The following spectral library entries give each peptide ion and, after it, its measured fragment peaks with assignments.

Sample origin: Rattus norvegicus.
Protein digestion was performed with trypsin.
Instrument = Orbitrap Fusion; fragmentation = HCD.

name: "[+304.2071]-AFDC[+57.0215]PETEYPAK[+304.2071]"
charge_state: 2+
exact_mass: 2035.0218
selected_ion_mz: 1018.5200
mz_values: [173.498, 173.503, 179.169, 227.103, 230.170, 231.098, 232.177, 233.180, 305.214, 310.140, 328.150, 348.256, 376.251, 388.288, 390.247, 406.262, 418.298, 423.133, 434.257, 451.320, 457.193, 458.274, 459.272, 460.275, 462.286, 465.291, 468.278, 470.171, 495.325, 522.357, 523.320, 599.213, 618.406, 619.409, 620.255, 638.347, 707.367, 770.382, 782.473, 798.377, 896.459, 896.958, 905.445, 911.513, 1010.015, 1012.563, 1024.473, 1108.512, 1125.521, 1126.525, 1227.572, 1236.551, 1237.555, 1238.657, 1239.661, 1254.561, 1255.567, 1390.635, 1398.694, 1399.692, 1417.624, 1418.628, 1876.905, 1879.902]
intensity_values: [11, 4, 4, 4, 26, 3, 6, 18, 25, 6, 4, 21, 54, 9, 4, 3, 3, 4, 2, 54, 4, 2, 4, 5, 2, 2, 2, 2, 6, 8, 15, 2, 3, 100, 3, 60, 6, 14, 26, 35, 2, 3, 3, 6, 3, 8, 11, 3, 5, 5, 4, 2, 5, 6, 8, 11, 15, 6, 2, 4, 7, 10, 3, 4]
label: [null, null, null, "PE internal", null, "ET internal", null, null, "intact tag", "PET-H2O internal", "PET internal", "a1+", "b1+", null, null, null, null, "FDC[+57.0215] internal", null, "y1+", "PETE internal", null, null, null, null, null, null, null, "a2+", "y2+", "b2+", null, null, "y3+", "PETEY internal", "b3+", null, "a4+", "y4+", "b4+", null, null, null, "y5+", null, "y6+", "b6+", null, "b7+", "b7+ 13C", null, "b8-H2O+", null, "y8+", "y8+ 13C", "b8+", "b8+ 13C", null, "y9+", null, "b9+", "b9+ 13C", null, null]
Probability correct: 0.99

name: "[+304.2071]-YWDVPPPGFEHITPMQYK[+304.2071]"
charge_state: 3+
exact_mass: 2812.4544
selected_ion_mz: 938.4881
mz_values: [120.081, 136.076, 173.497, 173.502, 175.119, 183.149, 201.087, 230.170, 233.180, 258.108, 305.215, 309.119, 327.130, 348.257, 349.187, 370.209, 388.288, 398.167, 408.751, 418.298, 424.288, 440.283, 451.280, 451.320, 452.283, 468.278, 473.272, 494.261, 496.255, 503.188, 508.790, 528.245, 544.309, 548.372, 565.298, 614.383, 625.298, 636.336, 654.357, 703.410, 716.376, 742.442, 762.357, 765.378, 769.384, 815.403, 815.906, 816.493, 840.457, 868.452, 873.480, 875.440, 922.472, 925.485, 945.536, 965.507, 970.534, 974.012, 1003.557, 1016.574, 1071.582, 1087.610, 1114.536, 1216.653]
intensity_values: [10, 7, 10, 9, 14, 8, 13, 24, 8, 11, 33, 7, 7, 17, 7, 7, 11, 7, 22, 7, 14, 10, 7, 47, 82, 27, 45, 17, 7, 10, 34, 11, 18, 7, 9, 29, 26, 9, 8, 18, 11, 12, 14, 13, 100, 7, 8, 13, 8, 78, 7, 8, 7, 8, 18, 11, 39, 12, 8, 20, 19, 20, 10, 19]
label: ["imm(F)", "imm(Y)", null, null, null, null, null, null, null, null, "intact tag", null, null, null, "PPPG internal", null, null, null, null, null, null, "a1+", null, "y1+", null, "b1+", null, null, "PPPGF internal", null, null, "PPGFE internal", null, null, null, "y2+", "PPPGFE internal", null, "b2+", null, null, "y3+", null, null, "b3+", "b11++", "b11++ 13C", null, "a4+", "b4+", "y4+", null, "b13++", null, null, "b5+", "y5+", null, null, null, "y6+", null, null, null]
Probability correct: 0.99

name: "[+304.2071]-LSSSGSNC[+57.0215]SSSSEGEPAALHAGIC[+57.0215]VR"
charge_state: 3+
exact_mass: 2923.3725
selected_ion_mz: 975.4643
mz_values: [173.499, 175.119, 230.170, 233.181, 240.134, 248.194, 305.214, 346.183, 348.256, 359.705, 388.289, 394.208, 406.714, 417.180, 418.298, 434.219, 451.320, 465.245, 505.331, 507.292, 524.763, 538.268, 547.276, 549.264, 564.403, 582.819, 590.346, 591.349, 604.323, 665.451, 674.425, 675.361, 679.394, 698.443, 732.910, 734.887, 735.390, 736.416, 764.519, 764.909, 765.409, 805.510, 806.514, 812.419, 817.445, 823.448, 842.512, 850.011, 860.522, 925.501, 932.504, 932.609, 935.465, 935.962, 937.490, 943.930, 958.485, 996.542, 1067.575, 1097.523, 1118.871, 1164.628, 1350.694, 1485.921]
intensity_values: [54, 41, 40, 17, 17, 11, 36, 10, 33, 10, 13, 22, 27, 13, 28, 13, 100, 12, 16, 10, 10, 10, 12, 18, 26, 30, 24, 34, 34, 44, 10, 54, 17, 15, 35, 10, 20, 24, 14, 15, 16, 15, 19, 49, 12, 20, 18, 10, 29, 25, 40, 92, 14, 62, 20, 26, 26, 14, 18, 14, 10, 86, 25, 11]
label: [null, "y1+", null, null, "PAA internal", null, "intact tag", null, null, null, null, null, "y7++", null, "b1+", "y3+", null, null, "b2+", null, null, null, null, null, null, "y11++", null, null, "y5+", null, null, "y6+", "b4+", null, null, null, null, "b5+", null, null, null, null, null, "y7+", null, "b6+", null, null, null, "y8+", null, null, null, null, "b7+", null, null, "y9+", "y10+", "b8+", null, "y11+", "y13+", null]
Probability correct: 0.99